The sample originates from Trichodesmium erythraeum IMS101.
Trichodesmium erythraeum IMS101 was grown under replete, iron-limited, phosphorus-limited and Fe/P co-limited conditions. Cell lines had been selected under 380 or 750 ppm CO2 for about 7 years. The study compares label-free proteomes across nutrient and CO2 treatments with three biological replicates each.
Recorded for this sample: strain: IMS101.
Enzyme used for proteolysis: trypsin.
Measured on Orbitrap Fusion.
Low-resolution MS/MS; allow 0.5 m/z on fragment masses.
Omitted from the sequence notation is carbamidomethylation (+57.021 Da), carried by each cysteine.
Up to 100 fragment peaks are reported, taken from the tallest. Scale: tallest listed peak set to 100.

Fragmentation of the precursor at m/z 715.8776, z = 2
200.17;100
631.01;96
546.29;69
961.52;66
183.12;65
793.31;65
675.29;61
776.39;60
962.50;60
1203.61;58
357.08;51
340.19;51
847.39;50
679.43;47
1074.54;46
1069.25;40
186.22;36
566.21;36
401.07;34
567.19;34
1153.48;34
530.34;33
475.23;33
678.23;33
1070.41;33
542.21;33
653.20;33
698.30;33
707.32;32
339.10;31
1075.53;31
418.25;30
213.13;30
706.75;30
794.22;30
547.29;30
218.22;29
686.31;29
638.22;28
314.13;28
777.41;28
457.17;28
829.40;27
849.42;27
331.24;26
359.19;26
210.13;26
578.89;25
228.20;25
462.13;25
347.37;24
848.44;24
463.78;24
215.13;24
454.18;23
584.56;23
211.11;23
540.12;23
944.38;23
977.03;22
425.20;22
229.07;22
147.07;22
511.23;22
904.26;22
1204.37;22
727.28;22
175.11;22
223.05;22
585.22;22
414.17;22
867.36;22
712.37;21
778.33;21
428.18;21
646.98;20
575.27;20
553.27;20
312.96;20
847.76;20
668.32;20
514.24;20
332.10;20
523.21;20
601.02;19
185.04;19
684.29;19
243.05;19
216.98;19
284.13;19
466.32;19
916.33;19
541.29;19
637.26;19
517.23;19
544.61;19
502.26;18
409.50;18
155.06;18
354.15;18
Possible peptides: {"QVEINATEAGSLAK": 0.99}
Error: -0.4 ppm; Intensity explained: 35%; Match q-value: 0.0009; Protein: Cyanobacterial aminoacyl-tRNA synthetase CAAD domain-containing protein (Tery_4894, Q10VA5); Location: 10-23; Organism: Trichodesmium erythraeum; Precursor neutral mass: 1429.741 Da; Peptide ends: one end was not made by the enzyme; Order not fixed by the main ion series: Q1-V2
Ion assignments: y1 147.07 | a2 or y2-H2O 200.17 | b2-H2O 210.13 | y2 218.22 | b2 228.20 | y3-NH3 314.13 | y3 331.24 | b3-H2O 339.10 | b3 357.08 | y4 418.25 | y5 475.23 | y6 546.29 | y6 13C 547.29 | b5-H2O 566.21 | b6-H2O 637.26 | b6-NH3 638.22 | y7 675.29 | p-H2O++ 706.75 | y8 776.39 | y8 13C 777.41 | y9-H2O 829.40 | y9 847.39 | b8-H2O 867.36 | y10 961.52 | y11 1074.54 | y11 13C 1075.53 | y12 1203.61